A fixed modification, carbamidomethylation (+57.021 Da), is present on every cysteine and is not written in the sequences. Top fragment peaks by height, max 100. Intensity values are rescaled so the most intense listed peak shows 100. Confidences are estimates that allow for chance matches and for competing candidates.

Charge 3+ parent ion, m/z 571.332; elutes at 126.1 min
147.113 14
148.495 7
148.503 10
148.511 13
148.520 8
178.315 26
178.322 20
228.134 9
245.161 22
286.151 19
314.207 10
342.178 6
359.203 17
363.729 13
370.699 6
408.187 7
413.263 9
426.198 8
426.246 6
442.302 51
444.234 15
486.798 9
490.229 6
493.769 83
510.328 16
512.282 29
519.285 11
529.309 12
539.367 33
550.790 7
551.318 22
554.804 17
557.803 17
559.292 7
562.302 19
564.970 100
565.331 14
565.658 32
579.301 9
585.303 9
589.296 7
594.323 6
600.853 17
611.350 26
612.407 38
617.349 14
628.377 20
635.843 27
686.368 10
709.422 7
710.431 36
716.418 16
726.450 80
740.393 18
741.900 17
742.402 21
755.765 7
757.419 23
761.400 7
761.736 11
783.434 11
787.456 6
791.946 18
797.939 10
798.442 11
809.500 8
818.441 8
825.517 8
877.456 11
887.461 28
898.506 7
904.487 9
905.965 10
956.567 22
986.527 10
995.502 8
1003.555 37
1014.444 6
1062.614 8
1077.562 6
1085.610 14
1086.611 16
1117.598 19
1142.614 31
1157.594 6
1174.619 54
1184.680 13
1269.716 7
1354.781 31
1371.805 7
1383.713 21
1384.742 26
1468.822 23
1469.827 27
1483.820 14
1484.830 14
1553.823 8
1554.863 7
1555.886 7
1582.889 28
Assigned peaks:
* 147.113 = y1+
* 442.302 = y4+
* 612.407 = y6+
* 726.450 = y7+
* 363.729 = y7++
* 825.517 = y8+
* 413.263 = y8++
* 486.798 = y9++
* 551.318 = y10++
* 600.853 = y11++
* 539.367 = z5+
* 710.431 = z7+
* 809.500 = z8+
* 956.567 = z9+
* 1085.610 = z10+
* 1184.680 = z11+
* 1354.781 = z13+
* 1468.822 = z14+
* 791.946 = z15++
* 228.134 = b2+
* 342.178 = b3+
* 512.282 = b5+
* 611.350 = b6+
* 740.393 = b7+
* 887.461 = b8+
* 986.527 = b9+
* 1157.594 = b11+
* 245.161 = c2+
* 359.203 = c3+
* 529.309 = c5+
* 628.377 = c6+
* 757.419 = c7+
* 904.487 = c8+
* 1003.555 = c9+
* 1117.598 = c10+
* 1174.619 = c11+
* 1483.820 = c14+
* 1582.889 = c15+
* 709.422 = y7-NH3+
* 1086.611 = z10+H+
* 1469.827 = z14+H+
* 594.323 = b6-NH3+
* 565.331 = precursor-H2O+++
* 565.658 = precursor-NH3+++
* 490.229 = internal-EFVN
* 1484.830 = c14+ isotope
Plausible peptides:
#1 INNAVVEFVNGIPVVK: very high
PTMs: none; Formula: C79H130N20O22; Explained intensity: 55%; Cleavages seen: 13 of 15; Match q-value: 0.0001; Order not shown by the fragments: A4-V5, P13-V14

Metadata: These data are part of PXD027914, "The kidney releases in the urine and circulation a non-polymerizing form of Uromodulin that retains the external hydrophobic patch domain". The sample: organism: Homo sapiens; method: Orbitrap Fusion Lumos, trypsin digest, EThcD. Enzyme: trypsin. Spectra were acquired by EThcD fragmentation.